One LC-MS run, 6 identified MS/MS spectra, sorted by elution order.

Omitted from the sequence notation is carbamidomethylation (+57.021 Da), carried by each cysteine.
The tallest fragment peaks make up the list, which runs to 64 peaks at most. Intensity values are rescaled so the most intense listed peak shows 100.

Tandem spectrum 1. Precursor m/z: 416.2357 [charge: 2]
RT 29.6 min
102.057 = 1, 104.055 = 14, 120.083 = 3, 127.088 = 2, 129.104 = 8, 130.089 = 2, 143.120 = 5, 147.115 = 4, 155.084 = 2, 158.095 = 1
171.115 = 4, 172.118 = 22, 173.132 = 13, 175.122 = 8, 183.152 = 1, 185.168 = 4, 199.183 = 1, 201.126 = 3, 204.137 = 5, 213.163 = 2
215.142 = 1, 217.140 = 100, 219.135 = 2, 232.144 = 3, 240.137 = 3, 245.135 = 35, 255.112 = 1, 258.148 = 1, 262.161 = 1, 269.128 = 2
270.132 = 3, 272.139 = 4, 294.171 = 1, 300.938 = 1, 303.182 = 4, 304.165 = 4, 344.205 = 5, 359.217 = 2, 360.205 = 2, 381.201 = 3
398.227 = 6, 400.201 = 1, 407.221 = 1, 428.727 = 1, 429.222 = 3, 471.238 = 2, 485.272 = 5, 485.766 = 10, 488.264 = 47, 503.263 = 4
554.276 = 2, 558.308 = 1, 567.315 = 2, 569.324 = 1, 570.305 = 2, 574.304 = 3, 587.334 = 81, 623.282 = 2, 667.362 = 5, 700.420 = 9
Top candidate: MIVAGANR
Certainty: 99%
Modified residues: none
Molecular formula: C34H62N12O10S
Intensity explained: 69%
Protein match: Deoxyribose-phosphate aldolase (deoC, A0A1D2KKX9)
Location: 196-203
Labelled peaks: a2 217.140, y6 587.334, y5 488.264, b2 245.135, imm. M 104.055, y7 700.420, y1 175.122, internal VA-CO 143.120, b3 344.205, internal VA 171.115, y2-NH3 272.139, internal IV-CO 185.168, y6-NH3 570.305, internal IV 213.163, y5-NH3 471.238, y3 360.205, y4-NH3 400.201, y1-NH3 158.095, y6²⁺ 294.171

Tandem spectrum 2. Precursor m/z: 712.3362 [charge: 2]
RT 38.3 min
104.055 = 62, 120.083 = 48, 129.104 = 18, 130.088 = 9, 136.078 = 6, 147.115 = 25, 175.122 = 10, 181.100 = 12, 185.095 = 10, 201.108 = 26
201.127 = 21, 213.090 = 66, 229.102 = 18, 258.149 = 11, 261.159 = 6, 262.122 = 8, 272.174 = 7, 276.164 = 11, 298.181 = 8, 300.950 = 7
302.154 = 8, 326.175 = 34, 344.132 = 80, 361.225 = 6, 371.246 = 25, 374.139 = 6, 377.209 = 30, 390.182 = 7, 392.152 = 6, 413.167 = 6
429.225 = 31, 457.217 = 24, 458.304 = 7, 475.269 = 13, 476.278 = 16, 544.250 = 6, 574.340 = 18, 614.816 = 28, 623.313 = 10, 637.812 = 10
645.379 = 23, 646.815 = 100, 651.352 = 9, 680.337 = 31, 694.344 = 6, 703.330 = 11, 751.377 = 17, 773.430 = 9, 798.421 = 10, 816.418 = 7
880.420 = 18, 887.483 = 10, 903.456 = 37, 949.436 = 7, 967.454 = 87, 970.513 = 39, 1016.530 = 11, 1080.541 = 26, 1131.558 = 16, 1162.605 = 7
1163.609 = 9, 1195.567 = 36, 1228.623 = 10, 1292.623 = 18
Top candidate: MPDISEQM(ox)VTEK
Certainty: 99%
Modified residues: oxidation on M8
Molecular formula: C58H98N14O23S2
Intensity explained: 71%
Protein match: Iron-sulfur oxidase component (lutA, A0A1D2K8Z4)
Location: 181-192
Labelled peaks: y11²⁺ 646.815, y8 967.454, b3 344.132, internal PD 213.090, imm. M 104.055, y8-CH4SO 903.456, y10 1195.567, internal PDI 326.175, p-CH4SO²⁺ 680.337, a4 429.225, y3 377.209, y11-CH4SO²⁺ 614.816, y9 1080.541, a2 201.108, y1 147.115, b4 457.217, internal IS 201.127, b2 229.102, y7 880.420, y1-H2O 129.104, y11 1292.623, y6 751.377, y4 476.278, y2-H2O 258.149, p-H2O²⁺ 703.330, y5 623.313, y11-H2O²⁺ 637.812, internal PD-CO 185.095, y11-CH4SO 1228.623, y1-NH3 130.088, y7-CH4SO 816.418, y8-H2O 949.436, b5 544.250

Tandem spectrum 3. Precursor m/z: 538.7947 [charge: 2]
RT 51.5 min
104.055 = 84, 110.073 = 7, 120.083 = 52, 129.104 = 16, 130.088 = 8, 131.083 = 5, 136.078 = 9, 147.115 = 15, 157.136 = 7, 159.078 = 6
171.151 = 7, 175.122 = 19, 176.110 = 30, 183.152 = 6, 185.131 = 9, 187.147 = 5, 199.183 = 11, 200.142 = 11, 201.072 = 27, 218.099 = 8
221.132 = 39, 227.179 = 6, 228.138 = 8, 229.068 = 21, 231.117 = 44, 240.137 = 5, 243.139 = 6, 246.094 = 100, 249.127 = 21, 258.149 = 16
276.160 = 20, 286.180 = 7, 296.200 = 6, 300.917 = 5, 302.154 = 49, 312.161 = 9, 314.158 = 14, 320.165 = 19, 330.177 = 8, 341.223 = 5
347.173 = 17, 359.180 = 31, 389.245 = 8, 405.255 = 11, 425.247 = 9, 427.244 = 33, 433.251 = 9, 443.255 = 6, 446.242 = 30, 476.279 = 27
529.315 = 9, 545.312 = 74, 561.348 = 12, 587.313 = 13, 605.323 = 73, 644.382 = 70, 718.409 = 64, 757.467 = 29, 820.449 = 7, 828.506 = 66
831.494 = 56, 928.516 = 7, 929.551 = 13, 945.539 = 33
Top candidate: MNLIESIEK
Certainty: 99%
Modified residues: none
Molecular formula: C46H81N11O16S
Intensity explained: 45%
Labelled peaks: b2 246.094, imm. M 104.055, y5 605.323, y6 718.409, y7 831.494, y8 945.539, b3 359.180, y4 476.279, b2-NH3 229.068, y2 276.160, y2-H2O 258.149, y1-H2O 129.104, y1 147.115, y5-H2O 587.313, internal NL-CO 200.142, internal LI-CO 199.183, y3 389.245, y1-NH3 130.088, a2 218.099, internal NL 228.138, y8-NH3 928.516, internal IE 243.139, internal LI 227.179, internal LIES 443.255, internal NLI 341.223
Looks chimeric with: FTALVVVGDR [z=2] - y1 175.122, b2 249.127, b3 320.165, y3 347.173, b4 433.251, y4 446.242, y5 545.312, y6 644.382, y7 757.467, y8 828.506, y9 929.551

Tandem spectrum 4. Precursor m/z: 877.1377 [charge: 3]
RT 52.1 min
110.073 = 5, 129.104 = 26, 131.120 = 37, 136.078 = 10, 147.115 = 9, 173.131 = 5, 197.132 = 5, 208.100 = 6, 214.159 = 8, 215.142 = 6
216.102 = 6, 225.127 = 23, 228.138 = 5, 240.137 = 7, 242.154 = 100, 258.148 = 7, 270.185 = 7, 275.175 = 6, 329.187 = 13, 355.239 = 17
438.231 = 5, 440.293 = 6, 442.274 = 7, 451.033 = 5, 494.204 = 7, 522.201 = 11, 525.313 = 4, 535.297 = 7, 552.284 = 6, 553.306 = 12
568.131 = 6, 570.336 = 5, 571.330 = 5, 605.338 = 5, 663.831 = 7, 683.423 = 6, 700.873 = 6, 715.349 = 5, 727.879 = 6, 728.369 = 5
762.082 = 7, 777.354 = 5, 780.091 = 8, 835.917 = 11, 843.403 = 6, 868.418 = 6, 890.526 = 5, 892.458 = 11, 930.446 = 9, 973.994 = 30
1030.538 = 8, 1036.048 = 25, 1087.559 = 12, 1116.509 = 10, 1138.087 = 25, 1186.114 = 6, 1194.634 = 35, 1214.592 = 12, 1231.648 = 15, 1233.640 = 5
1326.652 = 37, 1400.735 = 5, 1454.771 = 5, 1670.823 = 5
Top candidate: LQLTNIYLSEKPLGESGAYNYQK
Certainty: 99%
Modified residues: none
Molecular formula: C119H185N29O38
Intensity explained: 69%
Labelled peaks: b2 242.154, y12 1326.652, y21²⁺ 1194.634, y17²⁺ 973.994, y1-H2O 129.104, y20²⁺ 1138.087, b2-NH3 225.127, b3 355.239, internal LTN 329.187, y19²⁺ 1087.559, b5-NH3 553.306, y16²⁺ 892.458, y15²⁺ 835.917, imm. Y 136.078, y10 1116.509, y8 930.446, y1 147.115, y18²⁺ 1030.538, a2 214.159, y2-NH3 258.148, y12²⁺ 663.831, internal LTNI 442.274, y4 552.284, internal LT 215.142, y13²⁺ 727.879, y21-NH3²⁺ 1186.114, internal TN 216.102, y2 275.175, b6 683.423, y7 843.403, internal NI 228.138, internal LT-H2O 197.132, b22-NH3²⁺ 1233.640, b5 570.336, y15 1670.823, y5 715.349

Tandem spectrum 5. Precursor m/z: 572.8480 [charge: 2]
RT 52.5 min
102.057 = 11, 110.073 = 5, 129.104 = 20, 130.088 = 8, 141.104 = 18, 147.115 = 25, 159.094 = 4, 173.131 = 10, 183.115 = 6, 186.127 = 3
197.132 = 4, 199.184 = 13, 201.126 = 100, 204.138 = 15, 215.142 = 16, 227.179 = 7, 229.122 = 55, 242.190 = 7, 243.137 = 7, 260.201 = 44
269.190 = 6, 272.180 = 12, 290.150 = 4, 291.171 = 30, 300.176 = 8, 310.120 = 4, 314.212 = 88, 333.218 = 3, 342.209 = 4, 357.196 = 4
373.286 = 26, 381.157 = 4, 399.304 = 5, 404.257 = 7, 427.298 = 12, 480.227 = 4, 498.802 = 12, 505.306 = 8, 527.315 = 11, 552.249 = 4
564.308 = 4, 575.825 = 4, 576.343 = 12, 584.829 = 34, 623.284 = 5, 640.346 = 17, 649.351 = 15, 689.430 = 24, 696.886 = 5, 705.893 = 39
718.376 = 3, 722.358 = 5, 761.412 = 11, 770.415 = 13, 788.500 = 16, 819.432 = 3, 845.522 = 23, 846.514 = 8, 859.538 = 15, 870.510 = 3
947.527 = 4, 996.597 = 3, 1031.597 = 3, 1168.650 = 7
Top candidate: IWGVGTVVSVK
Certainty: 90%
Modified residues: none
Molecular formula: C54H89N13O14
Intensity explained: 16%
Protein match: ATP-dependent DNA helicase (pcrA, A0A2X0S2N2)
Location: 695-705
Labelled peaks: y1 147.115, y7 689.430, y9 845.522, y1-H2O 129.104, y8 788.500, a2 272.180, b2 300.176, y1-NH3 130.088, imm. W 159.094, b3 357.196, y3 333.218, y10 1031.597

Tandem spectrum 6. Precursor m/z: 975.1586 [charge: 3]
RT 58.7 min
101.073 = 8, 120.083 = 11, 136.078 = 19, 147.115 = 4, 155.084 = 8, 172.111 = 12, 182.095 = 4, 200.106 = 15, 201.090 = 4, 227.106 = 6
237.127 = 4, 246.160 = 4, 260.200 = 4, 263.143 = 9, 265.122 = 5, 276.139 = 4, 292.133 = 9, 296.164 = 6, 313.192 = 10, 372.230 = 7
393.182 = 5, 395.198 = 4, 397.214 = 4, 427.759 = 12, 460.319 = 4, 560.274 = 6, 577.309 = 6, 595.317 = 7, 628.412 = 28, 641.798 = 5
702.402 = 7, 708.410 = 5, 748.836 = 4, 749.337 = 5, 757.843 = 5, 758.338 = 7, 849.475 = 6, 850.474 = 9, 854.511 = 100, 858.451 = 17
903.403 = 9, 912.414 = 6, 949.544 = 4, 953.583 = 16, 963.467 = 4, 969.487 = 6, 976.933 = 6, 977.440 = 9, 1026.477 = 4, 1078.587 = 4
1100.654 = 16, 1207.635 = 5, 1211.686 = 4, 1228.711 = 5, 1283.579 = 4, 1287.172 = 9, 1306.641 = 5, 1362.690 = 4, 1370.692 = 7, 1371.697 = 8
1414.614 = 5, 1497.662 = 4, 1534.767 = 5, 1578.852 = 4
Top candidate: QAIDDESLQHYMTYQFVPEPASIIK
Certainty: 90%
Modified residues: none
Molecular formula: C132H199N31O42S
Intensity explained: 71%
Protein match: asparagine synthase (glutamine-hydrolyzing) (asnB, A0A1D2LRT6)
Location: 174-198
Labelled peaks: y8 854.511, y6 628.412, imm. Y 136.078, y10 1100.654, y9 953.583, b2 200.106, a2 172.111, y8²⁺ 427.759, imm. F 120.083, b3 313.192, b16-NH3²⁺ 977.440, internal YQ 292.133, b15-H2O²⁺ 903.403, a1 101.073, internal PEPASI 595.317, b13-NH3²⁺ 758.338, internal PE 227.106, p-NH3³⁺ 969.487, b15²⁺ 912.414, b3-NH3 296.164, b16-H2O²⁺ 976.933, internal TY 265.122, b12-NH3 1414.614, internal TYQ 393.182, b13-H2O²⁺ 757.843, b11-H2O²⁺ 641.798, y11 1228.711, y11-NH3 1211.686, internal TY-CO 237.127, b17-H2O²⁺ 1026.477, b2-H2O 182.095, y1 147.115, y4 460.319, internal PEPA 395.198, internal QF 276.139, y2 260.200, b11-NH3 1283.579, y23²⁺ 1362.690

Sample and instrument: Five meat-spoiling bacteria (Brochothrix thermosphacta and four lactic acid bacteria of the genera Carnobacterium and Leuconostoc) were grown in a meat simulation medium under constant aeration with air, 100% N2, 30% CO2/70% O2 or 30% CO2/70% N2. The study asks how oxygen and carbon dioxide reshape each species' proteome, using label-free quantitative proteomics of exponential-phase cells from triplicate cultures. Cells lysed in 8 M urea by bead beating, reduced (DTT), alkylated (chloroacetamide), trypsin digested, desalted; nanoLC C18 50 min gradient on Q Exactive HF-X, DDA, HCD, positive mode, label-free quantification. Sample conditions: material: bacterial cells; medium: meat simulation medium; time: exponential growth phase. The enzyme used for digestion was trypsin. Spectra were acquired by HCD fragmentation; the instrument was Q Exactive HF-X.